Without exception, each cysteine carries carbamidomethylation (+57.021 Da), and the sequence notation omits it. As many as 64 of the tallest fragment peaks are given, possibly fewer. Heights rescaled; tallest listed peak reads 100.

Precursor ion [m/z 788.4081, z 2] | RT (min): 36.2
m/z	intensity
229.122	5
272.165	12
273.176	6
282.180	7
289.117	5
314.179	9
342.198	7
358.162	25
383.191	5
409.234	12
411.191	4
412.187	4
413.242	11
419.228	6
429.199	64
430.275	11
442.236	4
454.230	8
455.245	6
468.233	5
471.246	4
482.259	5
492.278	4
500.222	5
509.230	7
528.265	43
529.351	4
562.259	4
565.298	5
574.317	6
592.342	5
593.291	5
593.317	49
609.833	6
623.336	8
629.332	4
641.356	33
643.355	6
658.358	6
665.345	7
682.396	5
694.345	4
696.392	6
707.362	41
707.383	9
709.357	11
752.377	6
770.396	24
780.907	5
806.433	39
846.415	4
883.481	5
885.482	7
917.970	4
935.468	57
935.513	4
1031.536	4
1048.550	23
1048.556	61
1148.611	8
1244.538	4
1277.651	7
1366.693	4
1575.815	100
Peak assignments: 409.234 -> y3, 593.317 -> y5, 707.362 -> y6, 806.433 -> y7, 935.468 -> y8, 468.233 -> y8(2+), 1048.556 -> y9, 574.317 -> y10(2+), 609.833 -> y11(2+), 229.122 -> b2, 358.162 -> b3, 429.199 -> b4, 528.265 -> b5, 641.356 -> b6, 770.396 -> b7, 1031.536 -> y9-17, 665.345 -> y12-18(2+), 411.191 -> b4-18, 623.336 -> b6-18, 752.377 -> b7-18, 1575.815 -> p, 413.242 -> int. LEAV
Top hit: DLEAVLEVNPSHPR (secure)
PTMs: none
Elemental formula: C68H110N20O23
Calculated monoisotopic mass: 1574.8053 Da
Precursor error: -2.3 ppm
Explained intensity: 70%
Backbone bonds with an ion: 9 of 13
Observed mass: 1574.802 Da

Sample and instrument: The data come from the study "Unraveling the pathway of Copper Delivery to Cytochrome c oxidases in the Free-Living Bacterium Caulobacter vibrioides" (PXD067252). The sample is from Caulobacter vibrioides NA1000. The proteins underwent trypsin digestion. Instrument = timsTOF Pro.